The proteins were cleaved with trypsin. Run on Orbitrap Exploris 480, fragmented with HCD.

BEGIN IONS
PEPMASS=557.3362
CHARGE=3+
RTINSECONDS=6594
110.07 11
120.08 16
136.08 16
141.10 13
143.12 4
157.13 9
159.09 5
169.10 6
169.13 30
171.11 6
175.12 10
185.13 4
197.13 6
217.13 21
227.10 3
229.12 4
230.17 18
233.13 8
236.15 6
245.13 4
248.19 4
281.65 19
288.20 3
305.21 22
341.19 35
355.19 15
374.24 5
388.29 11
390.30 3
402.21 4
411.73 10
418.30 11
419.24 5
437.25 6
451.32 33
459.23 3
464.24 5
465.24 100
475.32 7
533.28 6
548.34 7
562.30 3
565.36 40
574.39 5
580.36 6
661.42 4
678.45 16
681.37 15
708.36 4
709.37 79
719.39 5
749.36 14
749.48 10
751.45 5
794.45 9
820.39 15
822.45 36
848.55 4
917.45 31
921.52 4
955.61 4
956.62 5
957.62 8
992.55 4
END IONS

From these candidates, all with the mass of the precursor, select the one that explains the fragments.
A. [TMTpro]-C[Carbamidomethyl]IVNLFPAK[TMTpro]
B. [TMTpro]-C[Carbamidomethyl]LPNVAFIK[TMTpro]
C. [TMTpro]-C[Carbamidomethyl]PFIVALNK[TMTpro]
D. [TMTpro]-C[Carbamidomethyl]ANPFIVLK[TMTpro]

C
Ion types: b and y; matched: 2 for A, 2 for B, 11 for C and 2 for D.

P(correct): 99%
Fragment ions: {"y1": 451.32, "y2": 565.36, "y3": 678.45, "y4": 749.48, "y5": 848.55, "b1": 465.24, "b2": 562.30, "b3": 709.37, "b4": 822.45, "b5": 921.52, "b6": 992.55, "y2-NH3": 548.34, "y3-NH3": 661.42, "a1": 437.25, "a3": 681.37, "a4": 794.45, "int. VA-CO": 143.12, "int. AL-CO": 157.13, "int. VA": 171.11, "int. AL": 185.13, "int. PF-CO": 217.13, "int. PF": 245.13, "Imm-F": 120.08, "intact tag": 305.21}